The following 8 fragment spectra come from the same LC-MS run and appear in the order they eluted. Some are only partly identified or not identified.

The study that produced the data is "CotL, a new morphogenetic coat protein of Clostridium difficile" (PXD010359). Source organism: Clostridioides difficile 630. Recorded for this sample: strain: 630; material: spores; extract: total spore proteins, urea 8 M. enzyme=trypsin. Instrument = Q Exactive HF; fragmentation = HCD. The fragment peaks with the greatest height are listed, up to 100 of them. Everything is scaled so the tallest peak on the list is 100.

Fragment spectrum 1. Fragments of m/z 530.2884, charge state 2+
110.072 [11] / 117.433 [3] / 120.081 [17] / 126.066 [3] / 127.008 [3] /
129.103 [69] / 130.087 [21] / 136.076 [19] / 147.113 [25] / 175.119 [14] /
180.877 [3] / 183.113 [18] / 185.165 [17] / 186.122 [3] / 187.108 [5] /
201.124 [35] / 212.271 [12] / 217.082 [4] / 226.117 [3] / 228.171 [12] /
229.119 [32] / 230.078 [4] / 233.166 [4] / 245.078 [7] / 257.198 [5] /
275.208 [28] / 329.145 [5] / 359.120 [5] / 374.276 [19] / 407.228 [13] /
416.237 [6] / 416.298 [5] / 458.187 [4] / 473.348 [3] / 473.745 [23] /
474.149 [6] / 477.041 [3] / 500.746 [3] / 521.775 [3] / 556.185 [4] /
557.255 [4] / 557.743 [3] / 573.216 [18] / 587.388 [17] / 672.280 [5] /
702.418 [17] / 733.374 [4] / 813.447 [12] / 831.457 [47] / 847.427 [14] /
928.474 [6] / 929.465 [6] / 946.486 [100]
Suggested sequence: IDEN[Deamidated]NVVKK
Assignment confidence: confident, 98%
Explained intensity: 73% | Protein: Single-stranded DNA-binding protein (ssb, Q17ZY1) | Observed mass: 1058.562 Da
Peak assignments:
mz,ion
129.103,y1-18
130.087,y1-17
147.113,y1
201.124,a2
217.082,DE-28 internal
228.171,VK internal
229.119,b2
230.078,N[Deamidated]N internal
245.078,DE internal
257.198,y2-18
275.208,y2
329.145,N[Deamidated]NV internal
359.120,EN[Deamidated]N internal
374.276,y3
407.228,y7-18^2
416.237,y7^2
458.187,EN[Deamidated]NV internal
473.348,y4
473.745,y8^2
474.149,DEN[Deamidated]N internal
521.775,parent-17^2
587.388,y5
702.418,y6
813.447,y7-18
831.457,y7
928.474,y8-18
929.465,y8-17
946.486,y8

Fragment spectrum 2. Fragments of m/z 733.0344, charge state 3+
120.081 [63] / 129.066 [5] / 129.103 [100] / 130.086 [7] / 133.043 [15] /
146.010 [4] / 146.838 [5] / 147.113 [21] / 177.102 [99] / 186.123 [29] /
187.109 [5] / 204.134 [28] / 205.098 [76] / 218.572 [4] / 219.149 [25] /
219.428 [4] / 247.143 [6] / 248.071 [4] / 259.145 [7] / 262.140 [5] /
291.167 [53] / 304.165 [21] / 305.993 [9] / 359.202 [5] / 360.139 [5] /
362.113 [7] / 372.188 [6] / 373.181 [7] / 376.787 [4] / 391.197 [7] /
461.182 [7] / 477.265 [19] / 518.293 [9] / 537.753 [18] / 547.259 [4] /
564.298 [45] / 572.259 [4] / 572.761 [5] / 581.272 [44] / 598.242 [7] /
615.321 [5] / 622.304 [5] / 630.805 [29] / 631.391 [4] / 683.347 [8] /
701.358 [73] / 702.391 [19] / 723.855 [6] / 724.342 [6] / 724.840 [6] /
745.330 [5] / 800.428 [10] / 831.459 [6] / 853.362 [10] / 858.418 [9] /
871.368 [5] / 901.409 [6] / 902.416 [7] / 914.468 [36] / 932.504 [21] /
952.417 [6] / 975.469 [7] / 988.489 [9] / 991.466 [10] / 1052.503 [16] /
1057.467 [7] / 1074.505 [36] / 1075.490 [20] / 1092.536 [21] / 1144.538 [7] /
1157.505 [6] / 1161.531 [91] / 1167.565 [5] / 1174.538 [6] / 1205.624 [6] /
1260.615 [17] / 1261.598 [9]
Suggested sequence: FVKEQTEEIC[Carbamidomethyl]TEAIKQDK selected as M+1
Assignment confidence: fairly confident, 90%
Explained intensity: 30% | Protein: DUF4116 domain-containing protein (CD630_08090, Q18A04) | Observed mass: 2196.081 Da (M+1 peak)
Peak assignments:
mz,ion
120.081,imm F
129.103,y1-18
130.086,y1-17
133.043,imm C(cam)
147.113,y1
219.149,a2
247.143,b2
262.140,y2
360.139,TEE internal
372.188,y3-18
518.293,y4
615.321,b5-17
723.855,y12-17^2
831.459,y7
902.416,y15-18^2
932.504,y8
975.469,y16^2
991.466,b8
1074.505,y9-18
1075.490,y9-17
1092.536,y9
1205.624,y10

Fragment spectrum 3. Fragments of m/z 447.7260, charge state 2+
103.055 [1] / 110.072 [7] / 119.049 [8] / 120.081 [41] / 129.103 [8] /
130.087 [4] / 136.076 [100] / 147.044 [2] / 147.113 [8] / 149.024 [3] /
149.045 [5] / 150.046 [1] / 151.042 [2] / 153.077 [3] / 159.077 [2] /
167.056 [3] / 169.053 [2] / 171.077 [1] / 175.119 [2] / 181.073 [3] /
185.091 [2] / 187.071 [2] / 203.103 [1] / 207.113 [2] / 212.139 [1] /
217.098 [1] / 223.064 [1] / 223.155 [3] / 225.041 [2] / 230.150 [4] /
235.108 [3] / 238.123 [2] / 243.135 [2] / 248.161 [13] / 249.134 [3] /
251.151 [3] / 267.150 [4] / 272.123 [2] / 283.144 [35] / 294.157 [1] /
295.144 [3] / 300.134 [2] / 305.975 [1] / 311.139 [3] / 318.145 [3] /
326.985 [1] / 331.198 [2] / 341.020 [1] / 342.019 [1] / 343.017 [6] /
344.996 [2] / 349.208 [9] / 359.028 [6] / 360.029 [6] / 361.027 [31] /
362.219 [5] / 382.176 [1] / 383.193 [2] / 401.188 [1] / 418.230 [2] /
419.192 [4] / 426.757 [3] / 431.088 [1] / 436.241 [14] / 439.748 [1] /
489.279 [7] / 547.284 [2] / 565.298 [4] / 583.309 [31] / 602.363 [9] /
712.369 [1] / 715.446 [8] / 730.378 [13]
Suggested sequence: YFFSTTK selected as M+1
Assignment confidence: confident, 99%
Explained intensity: 64% | Protein: Putative tRNA (cytidine(34)-2'-O)-methyltransferase (CD630_05660, Q189B1) | Observed mass: 893.437 Da (M+1 peak)
Peak assignments:
mz,ion
120.081,imm F
129.103,y1-18
130.087,y1-17
136.076,imm Y
147.113,y1
185.091,TT-18 internal
203.103,TT internal
207.113,FS-28 internal
217.098,FS-18 internal
230.150,y2-18
235.108,FS internal
248.161,y2
267.150,FF-28 internal
283.144,a2
295.144,FF internal
311.139,b2
331.198,y3-18
349.208,y3
382.176,FFS internal
418.230,y4-18
436.241,y4
565.298,y5-18
583.309,y5
712.369,y6-18
730.378,y6

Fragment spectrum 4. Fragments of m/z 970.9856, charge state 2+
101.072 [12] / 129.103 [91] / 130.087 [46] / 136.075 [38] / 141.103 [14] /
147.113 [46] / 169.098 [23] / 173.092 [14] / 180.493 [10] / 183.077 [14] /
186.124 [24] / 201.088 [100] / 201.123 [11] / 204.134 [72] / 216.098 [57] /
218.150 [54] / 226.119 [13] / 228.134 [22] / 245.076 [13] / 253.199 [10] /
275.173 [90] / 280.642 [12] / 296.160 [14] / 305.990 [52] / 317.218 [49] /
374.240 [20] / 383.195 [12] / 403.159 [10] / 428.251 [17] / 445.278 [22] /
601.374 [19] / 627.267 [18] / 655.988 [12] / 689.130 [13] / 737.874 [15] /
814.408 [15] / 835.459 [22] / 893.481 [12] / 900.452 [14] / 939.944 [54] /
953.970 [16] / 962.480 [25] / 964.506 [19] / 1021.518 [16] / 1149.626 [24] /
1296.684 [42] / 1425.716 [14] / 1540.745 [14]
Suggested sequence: EALSDEFK[Carbamidomethyl]EYQVQVAK
Assignment confidence: leaning, 70%
Other candidates: EALSDEFKE[Carbamidomethyl]YQVQVAK - doubtful, 5%; another sequence or form - doubtful, 25%
Observed mass: 1939.957 Da
Peak assignments, taking the likeliest candidate:
mz,ion
101.072,imm Q
129.103,y1-18
130.087,y1-17
136.075,imm Y
147.113,y1
173.092,a2
183.077,b2-18
201.088,b2
201.123,y2-17
218.150,y2
228.134,QV internal
245.076,DE internal
296.160,b3-18
317.218,y3
383.195,b4-18
428.251,y4-17
445.278,y4
627.267,b6-18
814.408,y13^2
835.459,y7
962.480,parent-17^2
964.506,y8
1149.626,y9
1296.684,y10
1425.716,y11
1540.745,y12

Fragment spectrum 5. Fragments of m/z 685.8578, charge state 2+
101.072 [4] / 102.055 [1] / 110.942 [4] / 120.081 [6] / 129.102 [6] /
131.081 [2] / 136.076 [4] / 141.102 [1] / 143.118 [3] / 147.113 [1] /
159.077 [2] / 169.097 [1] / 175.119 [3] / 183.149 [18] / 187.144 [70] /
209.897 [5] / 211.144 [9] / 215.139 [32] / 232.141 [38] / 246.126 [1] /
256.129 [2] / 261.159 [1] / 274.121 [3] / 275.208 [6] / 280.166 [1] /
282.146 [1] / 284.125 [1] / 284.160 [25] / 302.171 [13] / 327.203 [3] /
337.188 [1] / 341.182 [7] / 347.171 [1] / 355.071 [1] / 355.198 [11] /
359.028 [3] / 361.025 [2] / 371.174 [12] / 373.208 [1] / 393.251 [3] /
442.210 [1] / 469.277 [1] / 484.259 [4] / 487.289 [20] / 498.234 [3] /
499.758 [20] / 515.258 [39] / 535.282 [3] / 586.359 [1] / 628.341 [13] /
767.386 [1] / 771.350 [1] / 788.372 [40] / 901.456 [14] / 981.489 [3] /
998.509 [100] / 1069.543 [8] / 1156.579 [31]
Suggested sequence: TLSAPIC[Carbamidomethyl]LPADGR
Assignment confidence: confident, 99%
Explained intensity: 86% | Protein: Exosporium cysteine rich protein (CdeC, Q18AS2) | Observed mass: 1369.701 Da | Specificity: one end was not made by the enzyme
Peak assignments:
mz,ion
131.081,SA-28 internal
141.102,AP-28 internal
159.077,SA internal
169.097,AP internal
175.119,y1
183.149,PI-28 internal
187.144,a2
211.144,PI internal
215.139,b2
232.141,y2
246.126,IC[Carbamidomethyl]-28 internal
256.129,SAP internal
274.121,IC[Carbamidomethyl] internal
284.125,PAD internal
284.160,b3-18
302.171,b3
347.171,y3
355.198,b4-18
371.174,PIC[Carbamidomethyl] internal
373.208,b4
442.210,APIC[Carbamidomethyl] internal
484.259,PIC[Carbamidomethyl]L internal
498.234,y5-17
499.758,y9^2
515.258,y5
535.282,y10^2
628.341,y6
771.350,y7-17
788.372,y7
901.456,y8
981.489,y9-17
998.509,y9
1069.543,y10
1156.579,y11

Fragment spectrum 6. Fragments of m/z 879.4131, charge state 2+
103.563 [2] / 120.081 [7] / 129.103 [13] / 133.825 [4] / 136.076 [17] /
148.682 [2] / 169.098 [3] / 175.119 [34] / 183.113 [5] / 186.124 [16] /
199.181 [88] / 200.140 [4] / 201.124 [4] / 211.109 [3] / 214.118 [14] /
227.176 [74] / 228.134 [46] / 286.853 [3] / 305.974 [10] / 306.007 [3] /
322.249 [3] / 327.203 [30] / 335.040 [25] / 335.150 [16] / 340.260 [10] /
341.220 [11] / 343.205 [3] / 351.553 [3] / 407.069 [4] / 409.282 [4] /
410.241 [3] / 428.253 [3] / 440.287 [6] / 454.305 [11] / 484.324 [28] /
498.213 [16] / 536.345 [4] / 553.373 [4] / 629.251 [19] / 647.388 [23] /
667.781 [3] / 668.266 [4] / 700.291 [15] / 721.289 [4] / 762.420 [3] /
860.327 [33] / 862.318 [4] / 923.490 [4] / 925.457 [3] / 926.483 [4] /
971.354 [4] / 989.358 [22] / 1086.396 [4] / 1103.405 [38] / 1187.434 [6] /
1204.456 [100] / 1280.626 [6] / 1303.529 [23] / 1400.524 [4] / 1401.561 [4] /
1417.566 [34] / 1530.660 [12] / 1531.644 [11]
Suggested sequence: LIINVTNEC[Carbamidomethyl]AMYC[Carbamidomethyl]R selected as M+1
Assignment confidence: confident, 99%
Explained intensity: 79% | Protein: Glutamate 2,3-aminomutase (eam, Q185C5) | Observed mass: 1756.812 Da (M+1 peak)
Peak assignments:
mz,ion
136.076,imm Y
175.119,y1
183.113,VT-18 internal
186.124,NV-28 internal
199.181,a2
200.140,IN-28 internal
201.124,VT internal
214.118,NV internal
227.176,b2
228.134,IN internal
322.249,b3-18
327.203,INV internal
335.150,y2
340.260,b3
341.220,IIN internal
428.253,INVT internal
440.287,IINV internal
454.305,b4
498.213,y3
536.345,b5-17
553.373,b5
629.251,y4
700.291,y5
860.327,y6
971.354,y7-18
989.358,y7
1103.405,y8
1187.434,y9-17
1204.456,y9
1303.529,y10
1400.524,y11-17
1417.566,y11
1530.660,y12

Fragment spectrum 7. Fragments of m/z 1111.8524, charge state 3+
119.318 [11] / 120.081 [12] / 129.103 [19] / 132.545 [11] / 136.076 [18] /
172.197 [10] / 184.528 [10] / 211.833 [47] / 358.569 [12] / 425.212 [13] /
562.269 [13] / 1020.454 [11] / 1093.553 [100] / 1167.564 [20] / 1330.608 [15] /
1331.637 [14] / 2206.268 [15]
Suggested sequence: IDDEDYAIKPMNC[Carbamidomethyl]PGGLIYYNSQLHSYR selected as M+1
Assignment confidence: tentative, 60%
Other candidates: another sequence or form - tentative, 40%
Observed mass: 3332.535 Da (M+1 peak)
Peak assignments:
mz,ion
136.076,imm Y
425.212,y3
562.269,y4
1167.564,y9
1330.608,y10

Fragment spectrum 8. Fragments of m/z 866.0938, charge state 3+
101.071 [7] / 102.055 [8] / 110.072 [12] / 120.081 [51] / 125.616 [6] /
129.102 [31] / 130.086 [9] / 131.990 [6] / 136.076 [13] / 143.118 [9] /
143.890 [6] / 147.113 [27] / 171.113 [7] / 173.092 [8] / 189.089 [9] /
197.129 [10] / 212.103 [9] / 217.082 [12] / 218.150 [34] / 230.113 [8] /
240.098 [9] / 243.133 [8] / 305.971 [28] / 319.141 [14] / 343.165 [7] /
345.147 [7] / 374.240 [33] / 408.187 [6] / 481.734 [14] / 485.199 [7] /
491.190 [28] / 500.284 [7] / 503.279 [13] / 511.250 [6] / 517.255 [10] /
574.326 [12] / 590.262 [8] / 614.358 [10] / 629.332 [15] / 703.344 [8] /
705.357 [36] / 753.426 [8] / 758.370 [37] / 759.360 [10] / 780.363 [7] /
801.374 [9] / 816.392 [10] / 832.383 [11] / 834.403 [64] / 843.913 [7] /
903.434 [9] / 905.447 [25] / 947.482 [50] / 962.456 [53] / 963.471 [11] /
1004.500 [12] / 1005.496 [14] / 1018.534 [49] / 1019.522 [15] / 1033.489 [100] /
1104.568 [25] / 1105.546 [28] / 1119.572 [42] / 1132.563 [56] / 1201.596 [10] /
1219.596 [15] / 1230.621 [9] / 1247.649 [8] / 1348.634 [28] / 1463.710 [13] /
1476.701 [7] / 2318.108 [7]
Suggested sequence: RETLEEFGAVSEQTAIEMAEGVAK selected as M+1
Assignment confidence: confident, 99%
Explained intensity: 76% | Protein: Putative competence-damage inducible protein (cinA, Q18BS8) | Observed mass: 2595.260 Da (M+1 peak)
Peak assignments:
mz,ion
101.071,imm Q
102.055,imm E
120.081,imm F
129.102,y1-18
130.086,y1-17
143.118,AV-28 internal
147.113,y1
171.113,AV internal
173.092,TA internal
189.089,SE-28 internal
212.103,QT-18 internal
217.082,SE internal
218.150,y2
230.113,QT internal
243.133,LE internal
374.240,y4
481.734,b8^2
500.284,b4
503.279,y5
517.255,b9^2
574.326,y6
629.332,b5
705.357,y7
758.370,b6
780.363,b14-18^2
816.392,y8-18
834.403,y8
905.447,b7
947.482,y9
962.456,b8
1005.496,a9
1018.534,y10
1033.489,b9
1104.568,a10
1119.572,y11
1132.563,b10
1201.596,b11-18
1219.596,b11
1230.621,y12-17
1247.649,y12
1348.634,b12
1463.710,y14
1476.701,b13